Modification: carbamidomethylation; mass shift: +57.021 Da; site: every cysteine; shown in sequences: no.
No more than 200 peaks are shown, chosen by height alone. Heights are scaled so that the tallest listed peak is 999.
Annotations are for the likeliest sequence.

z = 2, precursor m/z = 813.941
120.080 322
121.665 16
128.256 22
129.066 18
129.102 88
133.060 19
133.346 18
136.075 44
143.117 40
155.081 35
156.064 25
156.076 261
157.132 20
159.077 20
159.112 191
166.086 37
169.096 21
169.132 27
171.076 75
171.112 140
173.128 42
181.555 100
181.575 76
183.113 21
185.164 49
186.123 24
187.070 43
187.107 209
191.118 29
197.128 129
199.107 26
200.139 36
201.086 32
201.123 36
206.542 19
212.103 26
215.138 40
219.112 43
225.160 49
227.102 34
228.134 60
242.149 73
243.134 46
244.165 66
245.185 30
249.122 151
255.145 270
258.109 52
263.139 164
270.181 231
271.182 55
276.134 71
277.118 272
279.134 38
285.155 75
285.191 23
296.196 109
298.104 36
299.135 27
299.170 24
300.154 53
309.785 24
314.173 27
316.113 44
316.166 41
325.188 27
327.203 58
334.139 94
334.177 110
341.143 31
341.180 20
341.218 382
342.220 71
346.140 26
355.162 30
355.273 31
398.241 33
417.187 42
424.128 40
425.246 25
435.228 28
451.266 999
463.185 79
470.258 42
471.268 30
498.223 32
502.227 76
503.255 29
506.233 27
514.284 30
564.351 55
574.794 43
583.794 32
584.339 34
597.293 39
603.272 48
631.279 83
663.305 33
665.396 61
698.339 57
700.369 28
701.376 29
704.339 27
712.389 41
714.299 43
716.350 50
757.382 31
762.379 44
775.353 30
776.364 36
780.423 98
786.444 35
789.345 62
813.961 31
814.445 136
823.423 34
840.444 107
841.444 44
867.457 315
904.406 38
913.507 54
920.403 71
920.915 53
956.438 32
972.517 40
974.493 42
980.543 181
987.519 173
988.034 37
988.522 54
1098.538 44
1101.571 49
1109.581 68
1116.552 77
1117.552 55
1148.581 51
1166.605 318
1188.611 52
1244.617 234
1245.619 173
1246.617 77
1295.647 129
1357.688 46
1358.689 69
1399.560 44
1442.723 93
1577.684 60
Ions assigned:
120.080 → imm F
129.102 → y1-H2O
143.117 → a2
171.112 → b2
242.149 → int IGA
244.165 → y2
258.109 → int GAE
270.181 → b3
271.182 → b3 isotope
276.134 → int FGA
314.173 → int AEI
327.203 → int GVIG
334.139 → int EFG
341.218 → y3
342.220 → y3 isotope
470.258 → y4
712.389 → y6
823.423 → y8-NH3
840.444 → y8
841.444 → y8 isotope
987.519 → y9
988.522 → y9 isotope
1098.538 → y10-H2O
1116.552 → y10
1117.552 → y10 isotope
1244.617 → y12
1245.619 → y12 isotope
1246.617 → y12 2nd isotope
1357.688 → y13
1358.689 → y13 isotope
Interpretation: LGVIGAEFGAEIEPPK, 99%
Mods: none | Formula: C75H119N17O23 | Monoisotopic mass: 1625.8665 Da | Bond coverage: 10 of 15 | Source protein: WD repeat-containing protein 7 (WDR7, Q9Y4E6) | Residues: 1130-1145 | Species: Homo sapiens | Stretches of unproven order: L1-G2, G5-A6, G9-A10, E11-I12, P15-K16

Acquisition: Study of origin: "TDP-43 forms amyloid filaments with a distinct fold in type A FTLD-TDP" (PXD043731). Sample organism: Homo sapiens. Sarkosyl-insoluble, pronase-treated TDP-43 filaments dissolved in HFIP, reduced, alkylated, chymotrypsin-digested, STAGE-tip fractionated; nanoLC C18 (HSS T3) on Orbitrap Eclipse, DDA HCD MS2. Proteins were digested with chymotrypsin. Acquired on Orbitrap Eclipse with HCD.